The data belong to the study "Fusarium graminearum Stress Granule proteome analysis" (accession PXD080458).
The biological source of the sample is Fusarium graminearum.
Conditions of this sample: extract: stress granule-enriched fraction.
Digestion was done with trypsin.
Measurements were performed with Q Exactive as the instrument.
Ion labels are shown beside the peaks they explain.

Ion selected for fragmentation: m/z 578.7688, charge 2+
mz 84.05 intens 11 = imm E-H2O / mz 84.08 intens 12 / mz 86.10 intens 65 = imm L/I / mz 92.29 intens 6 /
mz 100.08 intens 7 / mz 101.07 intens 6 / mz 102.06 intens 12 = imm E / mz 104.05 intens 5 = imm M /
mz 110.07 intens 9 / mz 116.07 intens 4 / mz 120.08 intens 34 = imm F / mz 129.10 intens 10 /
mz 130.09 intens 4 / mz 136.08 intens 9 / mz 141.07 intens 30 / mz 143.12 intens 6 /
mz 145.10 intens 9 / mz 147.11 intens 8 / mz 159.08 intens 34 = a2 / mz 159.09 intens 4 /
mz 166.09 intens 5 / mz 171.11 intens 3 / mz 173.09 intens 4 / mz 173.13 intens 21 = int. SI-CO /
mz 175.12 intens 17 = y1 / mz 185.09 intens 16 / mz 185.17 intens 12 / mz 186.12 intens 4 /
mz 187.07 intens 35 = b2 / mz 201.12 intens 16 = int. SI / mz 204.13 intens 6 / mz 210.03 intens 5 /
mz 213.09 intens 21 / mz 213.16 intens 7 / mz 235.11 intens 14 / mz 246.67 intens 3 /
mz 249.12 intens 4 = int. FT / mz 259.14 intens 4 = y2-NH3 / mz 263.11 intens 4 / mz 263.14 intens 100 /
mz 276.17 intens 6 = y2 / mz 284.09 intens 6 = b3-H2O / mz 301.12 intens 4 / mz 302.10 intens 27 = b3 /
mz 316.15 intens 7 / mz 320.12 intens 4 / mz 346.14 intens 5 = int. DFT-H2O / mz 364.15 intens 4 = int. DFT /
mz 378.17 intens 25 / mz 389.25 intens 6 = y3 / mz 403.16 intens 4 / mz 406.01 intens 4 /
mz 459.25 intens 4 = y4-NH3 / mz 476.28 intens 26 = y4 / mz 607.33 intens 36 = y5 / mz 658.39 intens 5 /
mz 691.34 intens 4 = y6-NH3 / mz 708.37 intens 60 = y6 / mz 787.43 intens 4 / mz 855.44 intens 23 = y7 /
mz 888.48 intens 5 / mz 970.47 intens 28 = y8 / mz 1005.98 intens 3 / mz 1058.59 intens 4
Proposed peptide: GEDFTMSITR
Posterior probability: 99%
Runners-up: nothing close
Elemental formula: C48H77N13O18S
Monoisotopic mass: 1155.5230 Da
Intensity explained: 55%
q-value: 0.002
Protein's organism: Gibberella zeae
Precursor neutral mass: 1155.523 Da
Termini: one end was not made by the enzyme
Residues whose order the peaks leave open: G1-E2